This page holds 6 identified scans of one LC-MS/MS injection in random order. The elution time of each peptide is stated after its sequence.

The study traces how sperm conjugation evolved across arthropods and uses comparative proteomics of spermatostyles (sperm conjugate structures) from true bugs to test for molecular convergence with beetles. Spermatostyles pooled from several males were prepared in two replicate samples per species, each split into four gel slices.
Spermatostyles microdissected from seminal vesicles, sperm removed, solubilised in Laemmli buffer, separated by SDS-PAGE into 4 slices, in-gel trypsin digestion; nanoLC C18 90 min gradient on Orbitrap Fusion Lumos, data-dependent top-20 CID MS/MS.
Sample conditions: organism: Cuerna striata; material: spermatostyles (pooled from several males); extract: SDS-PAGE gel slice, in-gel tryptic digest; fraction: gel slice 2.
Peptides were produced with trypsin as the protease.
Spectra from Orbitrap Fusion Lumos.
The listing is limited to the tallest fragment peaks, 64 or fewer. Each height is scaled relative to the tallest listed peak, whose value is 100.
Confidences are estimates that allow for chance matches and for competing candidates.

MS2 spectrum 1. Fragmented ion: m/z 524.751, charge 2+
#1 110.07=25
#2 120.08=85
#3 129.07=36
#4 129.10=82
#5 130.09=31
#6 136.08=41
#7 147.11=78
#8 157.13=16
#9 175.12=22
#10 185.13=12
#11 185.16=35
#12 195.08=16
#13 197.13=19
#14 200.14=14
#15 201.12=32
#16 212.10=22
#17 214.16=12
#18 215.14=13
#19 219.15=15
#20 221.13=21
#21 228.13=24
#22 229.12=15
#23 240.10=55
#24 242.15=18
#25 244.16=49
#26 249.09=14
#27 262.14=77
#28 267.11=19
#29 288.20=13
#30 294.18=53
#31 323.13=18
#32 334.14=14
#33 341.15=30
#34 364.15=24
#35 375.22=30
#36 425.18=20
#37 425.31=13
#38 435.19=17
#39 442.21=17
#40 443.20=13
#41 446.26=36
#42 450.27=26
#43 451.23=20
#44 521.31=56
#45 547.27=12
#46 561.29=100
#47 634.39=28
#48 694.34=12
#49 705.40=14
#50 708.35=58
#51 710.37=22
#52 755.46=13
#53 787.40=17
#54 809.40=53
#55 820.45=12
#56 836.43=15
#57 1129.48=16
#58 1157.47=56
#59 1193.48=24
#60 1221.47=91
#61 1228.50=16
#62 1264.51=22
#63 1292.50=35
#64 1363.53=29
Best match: [Gln->pyro-Glu]-QQTFDAIDK [99%]
Interpreted peaks: [(120.08, "immonium F"), (129.10, "y1-H2O"), (130.09, "y1-NH3"), (147.11, "y1"), (212.10, "a2"), (240.10, "b2"), (262.14, "y2"), (323.13, "b3-H2O"), (334.14, "int. FDA"), (341.15, "b3"), (364.15, "int. TFD"), (375.22, "y3"), (435.19, "int. TFDA"), (446.26, "y4"), (561.29, "y5"), (708.35, "y6"), (809.40, "y7")]
RT: 67.4 min

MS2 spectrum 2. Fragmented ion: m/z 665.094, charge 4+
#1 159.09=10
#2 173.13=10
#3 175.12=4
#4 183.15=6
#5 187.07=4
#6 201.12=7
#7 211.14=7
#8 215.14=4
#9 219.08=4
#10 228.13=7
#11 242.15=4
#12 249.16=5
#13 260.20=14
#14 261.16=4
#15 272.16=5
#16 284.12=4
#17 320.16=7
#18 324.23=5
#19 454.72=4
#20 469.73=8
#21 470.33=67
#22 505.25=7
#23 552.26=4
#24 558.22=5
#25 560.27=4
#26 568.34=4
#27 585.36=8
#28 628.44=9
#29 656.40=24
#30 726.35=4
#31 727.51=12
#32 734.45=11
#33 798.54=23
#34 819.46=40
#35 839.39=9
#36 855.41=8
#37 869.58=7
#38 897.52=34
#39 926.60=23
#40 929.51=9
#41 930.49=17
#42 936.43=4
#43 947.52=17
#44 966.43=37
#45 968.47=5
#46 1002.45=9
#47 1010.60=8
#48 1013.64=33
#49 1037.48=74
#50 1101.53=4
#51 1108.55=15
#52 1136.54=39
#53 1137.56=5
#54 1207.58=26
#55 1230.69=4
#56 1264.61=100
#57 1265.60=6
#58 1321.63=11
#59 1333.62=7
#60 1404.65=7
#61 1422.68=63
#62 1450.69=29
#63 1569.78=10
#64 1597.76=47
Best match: TVAYHEAGHAVAGWFLQYADPLLK [99%]
Interpreted peaks: [(159.09, "immonium W"), (173.13, "a2"), (183.15, "int. PL-CO"), (187.07, "int. AD"), (201.12, "b2"), (211.14, "int. PL"), (228.13, "int. VAG"), (242.15, "int. LQ"), (260.20, "y2"), (272.16, "b3"), (284.12, "int. ADP"), (324.23, "int. PLL"), (470.33, "y4"), (568.34, "y5-NH3"), (585.36, "y5"), (656.40, "y6"), (819.46, "y7"), (929.51, "y8-H2O"), (930.49, "y8-NH3"), (947.52, "y8"), (966.43, "b9"), (1037.48, "b10"), (1108.55, "a11"), (1136.54, "b11"), (1207.58, "b12"), (1264.61, "b13"), (1450.69, "b14"), (1597.76, "b15")]
RT: 110.8 min

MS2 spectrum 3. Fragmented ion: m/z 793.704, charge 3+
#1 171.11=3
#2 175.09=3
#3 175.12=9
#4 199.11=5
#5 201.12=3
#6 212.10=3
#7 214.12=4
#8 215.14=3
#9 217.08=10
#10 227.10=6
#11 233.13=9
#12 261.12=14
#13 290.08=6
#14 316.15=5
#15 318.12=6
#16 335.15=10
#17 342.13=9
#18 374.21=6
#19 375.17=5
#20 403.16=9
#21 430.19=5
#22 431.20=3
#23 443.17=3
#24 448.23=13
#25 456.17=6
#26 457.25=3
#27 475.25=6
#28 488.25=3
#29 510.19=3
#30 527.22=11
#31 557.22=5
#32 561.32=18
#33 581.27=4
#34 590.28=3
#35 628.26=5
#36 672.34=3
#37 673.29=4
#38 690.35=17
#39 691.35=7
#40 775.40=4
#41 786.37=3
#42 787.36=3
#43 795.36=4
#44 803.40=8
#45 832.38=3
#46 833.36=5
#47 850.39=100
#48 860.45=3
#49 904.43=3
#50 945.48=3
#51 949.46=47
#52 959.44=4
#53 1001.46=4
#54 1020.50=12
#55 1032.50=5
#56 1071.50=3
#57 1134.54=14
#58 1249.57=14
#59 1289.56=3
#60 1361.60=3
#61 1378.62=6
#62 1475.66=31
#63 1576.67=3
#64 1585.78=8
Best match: TDVNPYITPEDNAVC[Carbamidomethyl]ELIC[Carbamidomethyl]R [99%]
Interpreted peaks: [(171.11, "int. AV"), (175.12, "y1"), (199.11, "int. TP"), (212.10, "int. NP"), (214.12, "int. VN"), (215.14, "int. IT"), (217.08, "b2"), (227.10, "int. PE"), (233.13, "int. PY-CO"), (261.12, "int. PY"), (290.08, "int. C[Carbamidomethyl]E"), (316.15, "b3"), (318.12, "y2-NH3"), (335.15, "y2"), (342.13, "int. PED"), (374.21, "int. PYI"), (375.17, "int. NPY"), (403.16, "int. C[Carbamidomethyl]EL"), (430.19, "b4"), (431.20, "y3-NH3"), (443.17, "int. TPED"), (448.23, "y3"), (456.17, "int. PEDN"), (475.25, "int. PYIT"), (488.25, "int. NPYI"), (561.32, "y4"), (672.34, "y5-H2O"), (673.29, "b6-NH3"), (690.35, "y5"), (775.40, "a7"), (786.37, "b7-NH3"), (803.40, "b7"), (832.38, "y6-H2O"), (833.36, "y6-NH3"), (850.39, "y6"), (949.46, "y7"), (1020.50, "y8"), (1134.54, "y9"), (1249.57, "y10"), (1378.62, "y11"), (1475.66, "y12")]
RT: 97.3 min

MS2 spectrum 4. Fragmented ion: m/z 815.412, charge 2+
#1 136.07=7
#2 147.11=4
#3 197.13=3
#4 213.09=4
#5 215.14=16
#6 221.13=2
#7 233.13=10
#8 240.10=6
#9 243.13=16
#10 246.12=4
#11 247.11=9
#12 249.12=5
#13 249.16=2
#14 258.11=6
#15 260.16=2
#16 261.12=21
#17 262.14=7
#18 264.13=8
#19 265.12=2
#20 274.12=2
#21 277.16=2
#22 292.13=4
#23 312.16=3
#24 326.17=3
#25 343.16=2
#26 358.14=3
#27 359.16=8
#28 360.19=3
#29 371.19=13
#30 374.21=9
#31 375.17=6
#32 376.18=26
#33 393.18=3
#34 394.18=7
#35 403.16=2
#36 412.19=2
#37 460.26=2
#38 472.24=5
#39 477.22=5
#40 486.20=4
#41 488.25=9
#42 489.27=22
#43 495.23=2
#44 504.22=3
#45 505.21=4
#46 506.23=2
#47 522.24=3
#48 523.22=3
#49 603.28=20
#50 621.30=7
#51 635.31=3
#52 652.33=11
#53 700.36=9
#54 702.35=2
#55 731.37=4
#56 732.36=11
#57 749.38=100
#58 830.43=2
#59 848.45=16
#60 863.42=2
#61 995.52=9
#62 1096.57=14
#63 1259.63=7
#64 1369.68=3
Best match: LEQYTFVPYINDK [99%]
Interpreted peaks: [(136.07, "immonium Y"), (147.11, "y1"), (197.13, "int. VP"), (215.14, "a2"), (221.13, "int. TF-CO"), (233.13, "int. PY-CO"), (240.10, "int. EQ-H2O"), (243.13, "b2"), (247.11, "int. YT-H2O"), (249.12, "int. TF"), (249.16, "int. YI-CO"), (258.11, "int. EQ"), (261.12, "int. PY"), (262.14, "y2"), (264.13, "int. QY-CO"), (265.12, "int. YT"), (277.16, "int. YI"), (292.13, "int. QY"), (343.16, "int. IND"), (359.16, "y3-NH3"), (360.19, "int. VPY"), (371.19, "b3"), (374.21, "int. PYI"), (375.17, "int. QYT-H2O"), (376.18, "y3"), (393.18, "int. QYT"), (394.18, "int. YTF-H2O"), (412.19, "int. YTF"), (472.24, "y4-NH3"), (488.25, "int. PYIN"), (489.27, "y4"), (603.28, "int. PYIND"), (635.31, "b5"), (652.33, "y5"), (731.37, "y6-H2O"), (732.36, "y6-NH3"), (749.38, "y6"), (848.45, "y7"), (995.52, "y8"), (1096.57, "y9"), (1259.63, "y10"), (1369.68, "y11-H2O")]
RT: 86.1 min

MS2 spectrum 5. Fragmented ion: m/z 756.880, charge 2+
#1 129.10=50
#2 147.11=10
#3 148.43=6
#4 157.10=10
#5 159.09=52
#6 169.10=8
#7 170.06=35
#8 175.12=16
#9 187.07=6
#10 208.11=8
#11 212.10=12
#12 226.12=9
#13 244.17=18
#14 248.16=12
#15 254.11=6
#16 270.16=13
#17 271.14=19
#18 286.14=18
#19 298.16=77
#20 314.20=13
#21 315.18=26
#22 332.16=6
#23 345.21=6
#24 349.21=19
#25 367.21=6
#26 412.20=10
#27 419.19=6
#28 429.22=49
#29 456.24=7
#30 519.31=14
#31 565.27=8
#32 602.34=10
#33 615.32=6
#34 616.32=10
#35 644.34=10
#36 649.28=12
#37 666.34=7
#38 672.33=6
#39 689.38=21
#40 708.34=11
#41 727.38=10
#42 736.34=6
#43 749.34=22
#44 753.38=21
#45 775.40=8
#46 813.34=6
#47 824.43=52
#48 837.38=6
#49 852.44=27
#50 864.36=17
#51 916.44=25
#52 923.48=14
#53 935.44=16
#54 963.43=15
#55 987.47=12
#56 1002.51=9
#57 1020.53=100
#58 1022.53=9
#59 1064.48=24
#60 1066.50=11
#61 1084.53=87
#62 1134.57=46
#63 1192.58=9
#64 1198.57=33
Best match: WKNPAYSM[Oxidation]GITTK [99%]
Interpreted peaks: [(147.11, "y1"), (159.09, "immonium W"), (248.16, "y2"), (298.16, "b2-NH3"), (315.18, "b2"), (332.16, "int. PAY"), (349.21, "y3"), (412.20, "b3-NH3"), (419.19, "int. PAYS"), (429.22, "b3"), (519.31, "y5"), (602.34, "y6-CH4SO"), (666.34, "y6"), (689.38, "y7-CH4SO"), (753.38, "y7"), (852.44, "y8-CH4SO"), (916.44, "y8"), (923.48, "y9-CH4SO"), (987.47, "y9"), (1020.53, "y10-CH4SO"), (1066.50, "y10-H2O"), (1084.53, "y10"), (1134.57, "y11-CH4SO"), (1198.57, "y11")]
RT: 50.0 min

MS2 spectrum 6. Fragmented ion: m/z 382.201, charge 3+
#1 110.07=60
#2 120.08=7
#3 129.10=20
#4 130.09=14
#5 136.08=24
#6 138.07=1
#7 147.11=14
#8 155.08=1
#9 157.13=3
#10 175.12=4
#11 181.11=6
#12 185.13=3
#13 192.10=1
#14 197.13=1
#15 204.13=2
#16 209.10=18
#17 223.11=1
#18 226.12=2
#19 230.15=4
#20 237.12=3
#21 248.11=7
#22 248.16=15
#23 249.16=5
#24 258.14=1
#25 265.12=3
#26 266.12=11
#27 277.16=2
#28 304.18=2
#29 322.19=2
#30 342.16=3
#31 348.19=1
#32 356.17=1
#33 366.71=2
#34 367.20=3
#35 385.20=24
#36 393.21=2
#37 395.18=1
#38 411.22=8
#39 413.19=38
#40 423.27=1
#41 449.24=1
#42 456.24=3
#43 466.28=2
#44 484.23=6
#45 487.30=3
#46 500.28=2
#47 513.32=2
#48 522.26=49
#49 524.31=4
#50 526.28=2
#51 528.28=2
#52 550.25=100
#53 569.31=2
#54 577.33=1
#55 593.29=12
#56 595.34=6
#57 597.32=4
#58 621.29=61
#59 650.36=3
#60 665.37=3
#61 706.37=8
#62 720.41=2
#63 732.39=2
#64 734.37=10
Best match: HAGFHALYTK [99%]
Interpreted peaks: [(110.07, "immonium H"), (120.08, "immonium F"), (129.10, "y1-H2O"), (130.09, "y1-NH3"), (136.08, "immonium Y"), (147.11, "y1"), (157.13, "int. AL-CO"), (181.11, "a2"), (185.13, "int. AL"), (209.10, "b2"), (230.15, "y2-H2O"), (237.12, "int. YT-CO"), (248.11, "b3-H2O"), (248.16, "y2"), (249.16, "int. LY-CO"), (265.12, "int. YT"), (266.12, "b3"), (277.16, "int. LY"), (322.19, "int. HAL"), (342.16, "int. GFH"), (348.19, "int. ALY"), (356.17, "int. FHA"), (366.71, "y6^2+"), (385.20, "a4"), (393.21, "y3-H2O"), (395.18, "b4-H2O"), (411.22, "y3"), (413.19, "b4"), (449.24, "int. ALYT"), (522.26, "a5"), (524.31, "y4"), (550.25, "b5"), (593.29, "a6"), (595.34, "y5"), (621.29, "b6"), (706.37, "a7"), (734.37, "b7")]
RT: 43.6 min